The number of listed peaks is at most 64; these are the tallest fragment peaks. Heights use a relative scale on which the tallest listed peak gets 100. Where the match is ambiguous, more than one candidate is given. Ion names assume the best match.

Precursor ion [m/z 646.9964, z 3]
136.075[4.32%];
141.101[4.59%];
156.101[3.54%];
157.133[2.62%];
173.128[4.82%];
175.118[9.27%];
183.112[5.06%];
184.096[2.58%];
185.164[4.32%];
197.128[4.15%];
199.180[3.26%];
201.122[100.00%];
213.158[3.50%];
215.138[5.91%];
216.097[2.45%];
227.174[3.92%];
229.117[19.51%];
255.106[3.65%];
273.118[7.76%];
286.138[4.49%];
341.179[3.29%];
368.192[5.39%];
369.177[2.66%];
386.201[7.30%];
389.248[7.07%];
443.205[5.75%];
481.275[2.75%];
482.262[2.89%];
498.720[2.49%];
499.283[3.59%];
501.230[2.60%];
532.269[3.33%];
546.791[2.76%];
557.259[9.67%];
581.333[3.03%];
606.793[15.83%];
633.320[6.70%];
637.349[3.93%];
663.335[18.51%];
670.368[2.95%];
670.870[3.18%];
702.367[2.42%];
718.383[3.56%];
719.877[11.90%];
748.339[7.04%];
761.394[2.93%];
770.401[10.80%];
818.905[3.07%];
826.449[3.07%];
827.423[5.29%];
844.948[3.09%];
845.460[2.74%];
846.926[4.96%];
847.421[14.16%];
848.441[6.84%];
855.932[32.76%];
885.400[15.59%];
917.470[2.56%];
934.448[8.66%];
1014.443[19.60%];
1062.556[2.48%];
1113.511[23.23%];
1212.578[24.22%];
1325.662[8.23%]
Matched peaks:
175.118 → y1 +R
389.248 → y3 +TI
633.320 → y5 +ED
748.339 → y6 +D
885.400 → y7 +H
443.205 → y7^2+
1014.443 → y8 +E
1113.511 → y9 +V
557.259 → y9^2+
1212.578 → y10 +V
606.793 → y10^2+
1325.662 → y11 +L
663.335 → y11^2+
719.877 → y12^2+ +L
770.401 → y13^2+ +T
827.423 → y14^2+ +N
855.932 → y15^2+ +G
229.117 → b2 +DL
286.138 → b3 +G
501.230 → b5 +NT
498.720 → y8-H2O^2+
761.394 → y13-H2O^2+
818.905 → y14-NH3^2+
846.926 → y15-H2O^2+
847.421 → y15-NH3^2+
201.122 → a2
185.164 → internal LV-CO
197.128 → internal TL-H2O
199.180 → internal LL-CO
213.158 → internal LV
215.138 → internal TL
216.097 → internal NT
227.174 → internal LL
255.106 → internal GNT-H2O
273.118 → internal GNT
386.201 → internal LGNT
Sequence: DLGNTLLVVEHDEDTIR, toss-up; else DLGNTLIVVEHDEDTIR, toss-up
I/L variants: identical fragment masses.

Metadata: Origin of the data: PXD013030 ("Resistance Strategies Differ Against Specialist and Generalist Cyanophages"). Protein cleavage by trypsin. The spectra come from Q Exactive, and fragmentation was by HCD.